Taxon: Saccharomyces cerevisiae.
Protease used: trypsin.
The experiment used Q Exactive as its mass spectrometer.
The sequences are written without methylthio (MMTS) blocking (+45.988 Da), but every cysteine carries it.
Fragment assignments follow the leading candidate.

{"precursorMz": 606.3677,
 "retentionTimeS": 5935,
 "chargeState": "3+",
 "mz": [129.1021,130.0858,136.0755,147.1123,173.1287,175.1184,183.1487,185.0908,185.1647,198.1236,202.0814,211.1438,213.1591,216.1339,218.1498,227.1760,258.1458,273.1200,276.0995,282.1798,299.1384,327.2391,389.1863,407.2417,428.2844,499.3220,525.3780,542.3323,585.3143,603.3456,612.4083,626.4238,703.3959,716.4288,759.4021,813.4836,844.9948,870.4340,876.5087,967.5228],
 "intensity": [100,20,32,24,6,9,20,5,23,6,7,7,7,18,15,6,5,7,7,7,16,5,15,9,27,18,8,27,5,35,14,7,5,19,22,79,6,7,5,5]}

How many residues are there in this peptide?
17 residues in total.

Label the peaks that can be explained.
147.1123 = y1, 603.3456 = y6, 716.4288 = y7, 813.4836 = y8, 407.2417 = y8^2, 703.3959 = y13^2, 844.9948 = y16^2, 525.3780 = b5, 626.4238 = b6, 876.5087 = b8, 129.1021 = y1-18, 130.0858 = y1-17, 282.1798 = b3-17, 542.3323 = b10-18^2, 183.1487 = internal-PL-28, 198.1236 = internal-SK-18, 211.1438 = internal-PL, 216.1339 = internal-SK, 227.1760 = internal-LL, 136.0755 = immonium Y

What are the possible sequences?
KGLLLTYSKPLTGQGLK, confident

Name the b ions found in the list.
b5, b6 and b8.